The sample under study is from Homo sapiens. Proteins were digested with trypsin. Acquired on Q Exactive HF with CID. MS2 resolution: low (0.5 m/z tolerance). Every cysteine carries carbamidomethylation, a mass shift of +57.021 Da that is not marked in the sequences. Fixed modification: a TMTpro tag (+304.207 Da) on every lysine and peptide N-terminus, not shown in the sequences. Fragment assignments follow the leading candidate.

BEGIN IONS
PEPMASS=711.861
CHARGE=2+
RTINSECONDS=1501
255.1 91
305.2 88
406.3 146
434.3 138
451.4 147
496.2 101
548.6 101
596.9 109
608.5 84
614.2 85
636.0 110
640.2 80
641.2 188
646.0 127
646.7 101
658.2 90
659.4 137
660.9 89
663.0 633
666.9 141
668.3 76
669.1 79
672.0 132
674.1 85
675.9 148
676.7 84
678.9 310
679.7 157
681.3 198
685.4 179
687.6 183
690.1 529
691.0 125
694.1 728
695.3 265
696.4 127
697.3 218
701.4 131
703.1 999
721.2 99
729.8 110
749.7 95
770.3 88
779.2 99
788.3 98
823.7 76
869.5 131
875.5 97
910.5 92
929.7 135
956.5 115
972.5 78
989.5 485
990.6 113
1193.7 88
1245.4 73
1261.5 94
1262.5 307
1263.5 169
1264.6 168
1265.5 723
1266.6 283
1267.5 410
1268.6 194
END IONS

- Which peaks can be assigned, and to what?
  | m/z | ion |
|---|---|
| 255.1 | y(2)-NH3 |
| 406.3 | a(1) |
| 434.3 | b(1) |
| 496.2 | y(5)-NH3 |
| 669.1 | y(7)-H2O |
| 687.6 | y(7) |
| 703.1 | p-H2O++ |
| 788.3 | y(8) |
| 875.5 | y(9) |
| 910.5 | b(6) |
| 972.5 | y(10)-NH3 |
| 989.5 | y(10) |
| 990.6 | y(10) isotope |

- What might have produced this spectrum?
  ENSTSSGPSPR - 99%

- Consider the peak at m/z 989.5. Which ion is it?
  m/z 989.5 represents y(10), namely the last 10 residues (NSTSSGPSPR), charge 1+.

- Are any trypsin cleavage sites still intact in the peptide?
  No.

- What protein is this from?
  Kinesin-like protein KIF24 (KIF24, Q5T7B8), residues 922 to 932.

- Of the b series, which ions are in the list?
  b1 and b6.